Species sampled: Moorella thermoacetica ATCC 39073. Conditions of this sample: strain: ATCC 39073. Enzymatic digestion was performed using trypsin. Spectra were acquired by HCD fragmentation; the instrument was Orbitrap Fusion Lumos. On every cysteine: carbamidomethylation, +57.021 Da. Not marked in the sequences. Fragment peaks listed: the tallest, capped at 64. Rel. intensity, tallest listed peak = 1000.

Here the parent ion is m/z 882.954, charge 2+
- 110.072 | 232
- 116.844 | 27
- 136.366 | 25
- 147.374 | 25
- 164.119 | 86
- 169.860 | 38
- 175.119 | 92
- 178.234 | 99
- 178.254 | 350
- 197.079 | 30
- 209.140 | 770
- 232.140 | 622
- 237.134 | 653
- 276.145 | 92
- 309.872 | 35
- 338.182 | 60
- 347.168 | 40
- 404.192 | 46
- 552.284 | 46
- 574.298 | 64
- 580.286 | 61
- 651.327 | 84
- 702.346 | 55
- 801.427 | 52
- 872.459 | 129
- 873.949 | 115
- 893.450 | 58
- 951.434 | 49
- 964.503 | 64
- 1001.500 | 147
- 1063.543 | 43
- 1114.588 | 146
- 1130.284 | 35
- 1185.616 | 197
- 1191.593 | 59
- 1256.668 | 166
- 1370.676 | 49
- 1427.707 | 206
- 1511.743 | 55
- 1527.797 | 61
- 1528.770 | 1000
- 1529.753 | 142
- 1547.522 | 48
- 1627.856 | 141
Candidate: HVTGNAAIEAVQGIGN(deam)GR
Estimated confidence: almost certain
Modifications: deamidation on N16; Formula: C73H121N25O26; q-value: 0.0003; Order not shown by the fragments: G13-I14
Ion assignments:
y1+ +R 175.119
y2+ +G 232.140
y3+ +N(deam) 347.168
y4+ +G 404.192
y6+ +GI 574.298
y7+ +Q 702.346
y8+ +V 801.427
y9+ +A 872.459
y10+ +E 1001.500
y11+ +I 1114.588
y12+ +A 1185.616
y13+ +A 1256.668
y14+ +N 1370.676
y15+ +G 1427.707
y16+ +T 1528.770
y17+ +V 1627.856
b2+ +HV 237.134
b3+ +T 338.182
b6+ +GNA 580.286
b7+ +A 651.327
b9+ +IE 893.450
b10+ +A 964.503
b11+ +V 1063.543
b12+ +Q 1191.593
y16-NH3+ 1511.743
a2+ 209.140
p-H2O++ 873.949
immonium H 110.072